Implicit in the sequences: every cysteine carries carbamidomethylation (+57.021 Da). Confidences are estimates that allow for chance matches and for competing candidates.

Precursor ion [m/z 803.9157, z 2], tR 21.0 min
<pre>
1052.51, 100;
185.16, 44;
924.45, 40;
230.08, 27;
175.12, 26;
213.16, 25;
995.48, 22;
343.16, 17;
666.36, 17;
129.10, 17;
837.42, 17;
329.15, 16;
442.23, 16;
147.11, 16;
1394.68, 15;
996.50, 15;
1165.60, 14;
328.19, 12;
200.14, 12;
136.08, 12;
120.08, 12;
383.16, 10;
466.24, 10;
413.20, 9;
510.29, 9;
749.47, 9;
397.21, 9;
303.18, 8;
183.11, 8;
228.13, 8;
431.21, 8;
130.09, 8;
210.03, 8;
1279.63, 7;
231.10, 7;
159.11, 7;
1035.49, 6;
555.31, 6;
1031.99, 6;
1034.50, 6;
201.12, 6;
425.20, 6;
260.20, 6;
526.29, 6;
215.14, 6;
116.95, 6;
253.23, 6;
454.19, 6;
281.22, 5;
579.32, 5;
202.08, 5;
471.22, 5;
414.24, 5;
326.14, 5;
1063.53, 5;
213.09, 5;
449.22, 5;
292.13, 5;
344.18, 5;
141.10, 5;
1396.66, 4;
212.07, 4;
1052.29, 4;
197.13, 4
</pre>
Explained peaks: 175.12 y1 +R, 303.18 y2 +Q, 466.24 y3 +Y, 579.32 y4 +L, 666.36 y5 +S, 837.42 y7 +GN, 924.45 y8 +S, 995.48 y9 +A, 1052.51 y10 +G, 1165.60 y11 +L, 1279.63 y12 +N, 1394.68 y13 +D, 213.16 b2 +IV, 328.19 b3 +D, 442.23 b4 +N, 555.31 b5 +L, 449.22 y3-NH3, 1034.50 y10-H2O, 1035.49 y10-NH3, 425.20 b4-NH3, 185.16 a2, 183.11 internal SL-H2O, 200.14 internal NL-CO, 201.12 internal SL, 202.08 internal NS, 228.13 internal NL, 230.08 internal DN, 292.13 internal YQ, 329.15 internal VDN, 343.16 internal DNL, 136.08 Imm-Y
ID: IVDNLGASGNSLYQR (99%)
Theoretical neutral mass: 1605.8111 Da | Error: +3.6 ppm | Explained intensity: 69% | From protein: Superkiller complex protein 3 (SKIC3, Q6PGP7) | Protein's organism: Homo sapiens | Neutral mass: 1605.817 Da

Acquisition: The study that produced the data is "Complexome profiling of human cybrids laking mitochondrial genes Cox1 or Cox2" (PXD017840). Derived from Homo sapiens. Recorded for this sample: run type: fraction series; strain: 143B osteosarcoma-derived cybrid; genotype: lacking mitochondrial MT-CO1 (Cox1); extract: blue-native gel slice, in-gel tryptic digest; fraction: 32. The proteins were cleaved with trypsin. Note that the data were acquired on Q Exactive with HCD fragmentation.